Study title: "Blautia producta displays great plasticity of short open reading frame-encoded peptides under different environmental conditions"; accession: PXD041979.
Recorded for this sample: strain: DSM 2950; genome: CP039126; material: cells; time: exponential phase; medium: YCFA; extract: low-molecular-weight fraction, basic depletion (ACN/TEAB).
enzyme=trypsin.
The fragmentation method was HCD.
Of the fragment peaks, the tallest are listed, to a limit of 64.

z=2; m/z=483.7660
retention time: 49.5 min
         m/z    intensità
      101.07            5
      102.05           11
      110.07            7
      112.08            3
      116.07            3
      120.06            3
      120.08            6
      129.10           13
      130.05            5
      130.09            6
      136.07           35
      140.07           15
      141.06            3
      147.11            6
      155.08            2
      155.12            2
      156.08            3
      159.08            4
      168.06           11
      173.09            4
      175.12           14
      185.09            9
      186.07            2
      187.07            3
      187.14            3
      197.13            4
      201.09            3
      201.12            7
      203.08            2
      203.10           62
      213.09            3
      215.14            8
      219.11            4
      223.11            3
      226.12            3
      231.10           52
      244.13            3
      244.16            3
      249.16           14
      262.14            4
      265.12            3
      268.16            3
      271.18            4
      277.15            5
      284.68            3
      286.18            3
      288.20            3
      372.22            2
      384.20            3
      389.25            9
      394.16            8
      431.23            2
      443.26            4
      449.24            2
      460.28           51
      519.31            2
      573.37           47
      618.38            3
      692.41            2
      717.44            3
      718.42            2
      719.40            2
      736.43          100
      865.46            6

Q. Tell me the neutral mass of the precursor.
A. The calculation (m/z − 1.00728) × 2 returns 965.517 Da.

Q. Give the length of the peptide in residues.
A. 8 residues long.

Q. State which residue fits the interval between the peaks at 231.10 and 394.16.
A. Observed difference: 163.06. Matching residue: tyrosine (Y). Residue mass: 163.06.

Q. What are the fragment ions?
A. 175.12 = y1 +R; 288.20 = y2 +I; 389.25 = y3 +T; 460.28 = y4 +A; 573.37 = y5 +I; 736.43 = y6 +Y; 231.10 = b2 +TE; 394.16 = b3 +Y; 271.18 = y2-NH3; 372.22 = y3-NH3; 443.26 = y4-NH3; 718.42 = y6-H2O; 719.40 = y6-NH3; 213.09 = b2-H2O; 203.10 = a2; 155.08 = int. AT-H2O; 173.09 = int. AT; 187.14 = int. TI-CO; 197.13 = int. TI-H2O; 215.14 = int. TI; 249.16 = int. YI-CO; 268.16 = int. IAT-H2O; 277.15 = int. YI; 286.18 = int. IAT; 449.24 = int. YIAT; 102.05 = imm. E; 136.07 = imm. Y

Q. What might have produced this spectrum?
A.
#1 TEYIATIR [almost certain, 99%]

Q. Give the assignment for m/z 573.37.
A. The ion y5 accounts for m/z 573.37: the last 5 residues (IATIR), charge 1+.